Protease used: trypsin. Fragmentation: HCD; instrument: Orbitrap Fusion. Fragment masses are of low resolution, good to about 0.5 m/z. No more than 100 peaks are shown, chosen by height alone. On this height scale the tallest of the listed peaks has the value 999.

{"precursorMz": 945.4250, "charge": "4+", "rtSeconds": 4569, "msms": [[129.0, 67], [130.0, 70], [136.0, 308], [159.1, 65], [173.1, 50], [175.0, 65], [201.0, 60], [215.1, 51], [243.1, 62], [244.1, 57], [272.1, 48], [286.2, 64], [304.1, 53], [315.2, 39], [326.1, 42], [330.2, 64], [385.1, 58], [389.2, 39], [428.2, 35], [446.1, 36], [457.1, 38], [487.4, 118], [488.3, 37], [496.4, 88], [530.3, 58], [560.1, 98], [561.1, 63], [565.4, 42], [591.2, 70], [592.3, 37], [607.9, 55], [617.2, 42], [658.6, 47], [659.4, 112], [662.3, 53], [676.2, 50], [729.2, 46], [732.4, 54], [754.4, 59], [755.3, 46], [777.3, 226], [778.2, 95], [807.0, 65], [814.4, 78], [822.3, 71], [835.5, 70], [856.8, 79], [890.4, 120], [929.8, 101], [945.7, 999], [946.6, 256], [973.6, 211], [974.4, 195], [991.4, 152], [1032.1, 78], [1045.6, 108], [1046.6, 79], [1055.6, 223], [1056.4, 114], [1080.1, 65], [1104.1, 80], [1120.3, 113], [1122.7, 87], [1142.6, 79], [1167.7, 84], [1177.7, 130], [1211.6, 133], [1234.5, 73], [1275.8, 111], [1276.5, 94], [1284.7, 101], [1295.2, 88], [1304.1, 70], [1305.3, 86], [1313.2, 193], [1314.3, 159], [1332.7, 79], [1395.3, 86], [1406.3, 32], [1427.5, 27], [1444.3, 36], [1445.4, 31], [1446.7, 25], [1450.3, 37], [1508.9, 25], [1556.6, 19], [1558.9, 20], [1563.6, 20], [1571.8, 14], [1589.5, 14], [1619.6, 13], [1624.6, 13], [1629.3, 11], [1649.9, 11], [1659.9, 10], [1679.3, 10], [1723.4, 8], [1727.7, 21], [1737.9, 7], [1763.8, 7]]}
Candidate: REAYAADITYGTNNEYGFDYLRDNMAFSPEER
P(correct): 0.99
Mods: none | Chemical formula: C165H236N44O57S | Precursor mass error: +1.8 ppm | Share of listed intensity explained: 35% | Bond coverage: 16 of 31 | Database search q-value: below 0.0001 | Neutral mass: 3777.671 Da
Explained peaks:
- imm(Y), 136.0
- b7, 777.3
- y17^2+, 1055.6
- b9-H2O or y16^2+, 973.6
- y22^2+, 1313.2
- b9, 991.4
- b11, 1211.6
- b8, 890.4
- y18^2+, 1120.3
- y21-H2O^2+ or y21-NH3^2+, 1275.8
- y21^2+, 1284.7
- b7 iso1, 778.2
- b9^2+, 496.4
- y21^3+, 856.8
- y13^2+, 814.4
- b5, 591.2
- y22-H2O^2+, 1304.1
- a1, 129.0
- y1, 175.0
- b2, 286.2
- y4, 530.3
- b6, 662.3
- y2, 304.1
- y11^2+, 676.2
- y5, 617.2
- b7^2+, 389.2
- b8^2+, 446.1